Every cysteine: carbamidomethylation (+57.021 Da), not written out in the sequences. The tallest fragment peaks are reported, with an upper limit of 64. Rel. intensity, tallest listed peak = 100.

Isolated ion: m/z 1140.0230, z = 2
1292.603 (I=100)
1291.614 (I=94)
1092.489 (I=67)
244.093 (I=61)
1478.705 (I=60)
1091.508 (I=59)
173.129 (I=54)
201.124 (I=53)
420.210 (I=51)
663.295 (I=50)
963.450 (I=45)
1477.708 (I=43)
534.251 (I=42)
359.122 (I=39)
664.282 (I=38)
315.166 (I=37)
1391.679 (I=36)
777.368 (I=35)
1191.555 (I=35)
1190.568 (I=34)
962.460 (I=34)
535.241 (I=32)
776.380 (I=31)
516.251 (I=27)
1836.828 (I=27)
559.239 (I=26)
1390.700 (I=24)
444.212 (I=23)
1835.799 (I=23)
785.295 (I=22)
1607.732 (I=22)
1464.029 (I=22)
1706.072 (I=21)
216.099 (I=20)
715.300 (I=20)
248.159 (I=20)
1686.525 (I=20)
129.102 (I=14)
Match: SLNEDNESVTVEWIENGDTK (confidence 99%)
Modifications: none | Calculated monoisotopic mass: 2278.0237 Da | Precursor error: +3.4 ppm | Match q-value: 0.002 | Species: Homo sapiens | Residues whose order the peaks leave open: S1-L2, N6-E7, G17-D18, T19-K20
Peak labels: y2 = 248.16, y4 = 420.21, y5 = 534.25, y6 = 663.30, y7 = 776.38, y8 = 962.46, y9 = 1091.51, y10 = 1190.57, y11 = 1291.61, y12 = 1390.70, y13 = 1477.71, y16 = 1835.80, b2 = 201.12, b3 = 315.17, b4 = 444.21, b5 = 559.24, y1-H2O = 129.10, y5-H2O = 516.25, b7-NH3 = 785.30, a2 = 173.13, internal NE-CO = 216.10, internal NE = 244.09, internal NED = 359.12, y13 isotope = 1478.71

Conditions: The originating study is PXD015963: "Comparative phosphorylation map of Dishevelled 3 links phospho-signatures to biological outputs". Sample species: Homo sapiens. Experimental condition: strain: HEK293T; material: cells, anti-FLAG immunoprecipitate (DVL3 gel band); genotype: FLAG-DVL3 overexpression; treatment: NEK2 co-expression; extract: TiO2 phosphopeptide enrichment. The protease used was trypsin. Fragmentation was carried out by HCD, with LTQ Orbitrap Elite as the instrument.